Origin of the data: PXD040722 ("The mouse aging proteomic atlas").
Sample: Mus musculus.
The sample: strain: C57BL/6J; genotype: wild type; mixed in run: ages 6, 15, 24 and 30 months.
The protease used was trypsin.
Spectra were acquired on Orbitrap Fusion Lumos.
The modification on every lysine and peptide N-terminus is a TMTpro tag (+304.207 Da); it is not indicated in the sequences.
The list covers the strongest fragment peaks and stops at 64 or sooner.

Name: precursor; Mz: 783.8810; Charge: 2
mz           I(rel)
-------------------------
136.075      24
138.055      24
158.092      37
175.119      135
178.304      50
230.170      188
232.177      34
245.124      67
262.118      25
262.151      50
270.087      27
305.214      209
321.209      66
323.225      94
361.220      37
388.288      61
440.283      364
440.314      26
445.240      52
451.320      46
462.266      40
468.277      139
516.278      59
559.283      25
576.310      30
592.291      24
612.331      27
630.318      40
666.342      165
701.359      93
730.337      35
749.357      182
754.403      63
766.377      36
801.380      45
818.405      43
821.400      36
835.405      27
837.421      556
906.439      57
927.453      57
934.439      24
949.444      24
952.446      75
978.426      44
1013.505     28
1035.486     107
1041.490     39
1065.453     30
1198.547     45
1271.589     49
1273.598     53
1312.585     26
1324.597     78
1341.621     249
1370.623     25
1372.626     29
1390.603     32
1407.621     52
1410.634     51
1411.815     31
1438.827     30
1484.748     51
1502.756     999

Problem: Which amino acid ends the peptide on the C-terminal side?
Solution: It is arginine (R).

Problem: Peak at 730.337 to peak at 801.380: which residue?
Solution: Measured gap 71.043 versus residue mass 71.037: a match to alanine (A).

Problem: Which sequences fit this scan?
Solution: YM(+15.99)DAW(+3.99)NTVSR (0.90)

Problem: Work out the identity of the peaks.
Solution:
136.08	Imm-Y
158.09	y(1)-NH3
175.12	y(1)
245.12	y(2)-NH3
262.15	y(2)
305.21	cleaved tag
361.22	y(3)
440.28	a(1)
445.24	y(4)-NH3
462.27	y(4)
468.28	b(1)
559.28	y(5)-NH3
576.31	y(5)
666.34	b(3)-CH4SO
730.34	b(3)
749.36	y(6)-NH3
766.38	y(6)
801.38	b(4)
837.42	y(7)
927.45	b(5)-CH4SO
934.44	y(8)-H2O
952.45	y(8)
1035.49	y(9)-CH4SO
1041.49	b(6)-CH4SO

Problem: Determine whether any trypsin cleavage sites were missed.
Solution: Missed sites: 0.

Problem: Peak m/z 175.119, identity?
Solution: The peak at m/z 175.119 comes from y(1), that is, the last residue (R), charge 1+.